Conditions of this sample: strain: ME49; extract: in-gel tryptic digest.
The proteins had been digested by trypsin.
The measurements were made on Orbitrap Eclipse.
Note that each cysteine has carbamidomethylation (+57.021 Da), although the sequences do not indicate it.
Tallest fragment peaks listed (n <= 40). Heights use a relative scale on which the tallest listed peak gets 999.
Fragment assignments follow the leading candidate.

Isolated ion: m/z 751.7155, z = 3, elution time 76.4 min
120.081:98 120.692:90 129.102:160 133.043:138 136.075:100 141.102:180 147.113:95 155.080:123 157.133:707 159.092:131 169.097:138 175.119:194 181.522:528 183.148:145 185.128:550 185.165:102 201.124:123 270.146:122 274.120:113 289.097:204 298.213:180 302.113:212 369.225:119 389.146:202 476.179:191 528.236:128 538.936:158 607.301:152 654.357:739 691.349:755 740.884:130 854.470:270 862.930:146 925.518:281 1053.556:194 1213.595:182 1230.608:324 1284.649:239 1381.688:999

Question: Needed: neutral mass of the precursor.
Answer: It comes to 2252.125 Da, via (m/z − 1.00728) × 3.

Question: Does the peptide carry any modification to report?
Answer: No modifications to list.

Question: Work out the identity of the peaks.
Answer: y(1) at 147.113, y(6) at 654.357, y(8) at 854.470, y(9) at 925.518, y(11) at 1053.556, y(12) at 1213.595, y(12)++ at 607.301, y(13) at 1284.649, y(14) at 1381.688, y(14)++ at 691.349, y(15)++ at 740.884, b(2) at 185.128, b(3) at 298.213, y(1)-H2O at 129.102, y(5)-H2O++ at 270.146, a(2) at 157.133, int(PA-CO) at 141.102, int(PA) at 169.097, int(LS) at 201.124, int(SW) at 274.120, int(ACG) at 289.097, int(WD) at 302.113, int(SWD) at 389.146, int(SSWD) at 476.179, imm C(cam) at 133.043, imm W at 159.092

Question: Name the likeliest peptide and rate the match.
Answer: AILSSWDVPACGAASLPTHATK
Conf.: 0.99

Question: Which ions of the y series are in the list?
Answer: y1, y6, y8, y9, y11, y12, y13, y14 and y15.